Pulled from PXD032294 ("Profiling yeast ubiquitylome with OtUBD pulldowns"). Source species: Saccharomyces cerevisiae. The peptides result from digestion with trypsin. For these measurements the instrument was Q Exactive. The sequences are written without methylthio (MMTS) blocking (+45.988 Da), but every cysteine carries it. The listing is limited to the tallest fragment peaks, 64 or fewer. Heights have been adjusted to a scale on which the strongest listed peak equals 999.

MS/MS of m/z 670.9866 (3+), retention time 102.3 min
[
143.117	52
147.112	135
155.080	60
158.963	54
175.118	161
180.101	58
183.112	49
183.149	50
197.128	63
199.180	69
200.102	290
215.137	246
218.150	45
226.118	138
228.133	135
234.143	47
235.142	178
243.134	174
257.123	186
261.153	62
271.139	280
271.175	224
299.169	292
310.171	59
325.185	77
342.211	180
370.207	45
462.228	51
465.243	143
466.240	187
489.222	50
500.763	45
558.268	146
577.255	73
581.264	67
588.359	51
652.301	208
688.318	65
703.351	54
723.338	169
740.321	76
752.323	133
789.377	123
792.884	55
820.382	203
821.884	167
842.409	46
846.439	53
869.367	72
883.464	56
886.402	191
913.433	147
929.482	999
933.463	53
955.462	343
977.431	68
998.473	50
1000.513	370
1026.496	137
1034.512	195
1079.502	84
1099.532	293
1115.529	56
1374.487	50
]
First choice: EYRLEEITPQSIDDM[+15.9949]R
Conf.: good, 90%
Also possible: none close
Explained intensity: 12%
Bonds covered: 5 of 15
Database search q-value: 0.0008
Protein: PAN2-PAN3 deadenylation complex subunit PAN3 (PAN3, P36102)
Residues: 501-516
Species: Saccharomyces cerevisiae
Peak annotations:
[
143.117	52 [?]
147.112	135 [?]
155.080	60 [?]
158.963	54 [?]
175.118	161 [y1]
180.101	58 [?]
183.112	49 [?]
183.149	50 [?]
197.128	63 [?]
199.180	69 [?]
200.102	290 [?]
215.137	246 [?]
218.150	45 [?]
226.118	138 [?]
228.133	135 [?]
234.143	47 [?]
235.142	178 [?]
243.134	174 [?]
257.123	186 [?]
261.153	62 [?]
271.139	280 [?]
271.175	224 [?]
299.169	292 [?]
310.171	59 [?]
325.185	77 [?]
342.211	180 [?]
370.207	45 [?]
462.228	51 [?]
465.243	143 [?]
466.240	187 [?]
489.222	50 [y8^2]
500.763	45 [?]
558.268	146 [?]
577.255	73 [?]
581.264	67 [?]
588.359	51 [?]
652.301	208 [?]
688.318	65 [?]
703.351	54 [?]
723.338	169 [?]
740.321	76 [?]
752.323	133 [y6]
789.377	123 [?]
792.884	55 [?]
820.382	203 [b6]
821.884	167 [?]
842.409	46 [?]
846.439	53 [?]
869.367	72 [?]
883.464	56 [?]
886.402	191 [?]
913.433	147 [y8-CH4SO]
929.482	999 [?]
933.463	53 [b7]
955.462	343 [?]
977.431	68 [y8]
998.473	50 [?]
1000.513	370 [?]
1026.496	137 [?]
1034.512	195 [b8]
1079.502	84 [?]
1099.532	293 [?]
1115.529	56 [?]
1374.487	50 [?]
]